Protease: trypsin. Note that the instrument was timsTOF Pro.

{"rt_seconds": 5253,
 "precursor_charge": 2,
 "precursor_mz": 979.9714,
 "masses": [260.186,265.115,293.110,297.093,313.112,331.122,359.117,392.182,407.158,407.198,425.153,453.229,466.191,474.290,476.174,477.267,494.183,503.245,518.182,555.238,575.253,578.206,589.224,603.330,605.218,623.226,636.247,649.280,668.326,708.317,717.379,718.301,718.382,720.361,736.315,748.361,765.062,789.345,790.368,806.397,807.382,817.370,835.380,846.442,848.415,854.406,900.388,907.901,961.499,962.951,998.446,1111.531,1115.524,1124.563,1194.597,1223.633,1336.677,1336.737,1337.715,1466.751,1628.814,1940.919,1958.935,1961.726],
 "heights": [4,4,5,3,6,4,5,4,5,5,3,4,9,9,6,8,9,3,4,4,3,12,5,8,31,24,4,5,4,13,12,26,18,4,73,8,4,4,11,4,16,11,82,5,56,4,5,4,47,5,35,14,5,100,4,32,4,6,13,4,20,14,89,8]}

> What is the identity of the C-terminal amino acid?
Lysine (K).

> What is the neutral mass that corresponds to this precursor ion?
First m/z − 1.00728, then × 2: 1957.928 Da.

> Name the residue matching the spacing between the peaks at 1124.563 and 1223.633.
The observed gap, 99.070, agrees with the residue mass of valine (V), 99.068.

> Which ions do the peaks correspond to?
265.115 is EY-CO internal, 293.110 is EY internal, 313.112 is b4-H2O, 331.122 is b4, 359.117 is NED internal, 407.158 is GGEY internal, 466.191 is a5, 474.290 is y4, 476.174 is b5-H2O, 494.183 is b5, 603.330 is y5, 605.218 is b6-H2O, 623.226 is b6, 708.317 is a7, 717.379 is y6, 718.301 is b7-H2O, 736.315 is b7, 806.397 is y13-NH3(2+), 807.382 is a8, 817.370 is b8-H2O, 835.380 is b8, 848.415 is y7, 961.499 is y8, 998.446 is b9, 1111.531 is b10, 1124.563 is y9, 1223.633 is y10, 1336.737 is y11, 1628.814 is y13, 1958.935 is p

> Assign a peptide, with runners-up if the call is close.
- SGGEYELVYIMNEDVLK (prob. 99%)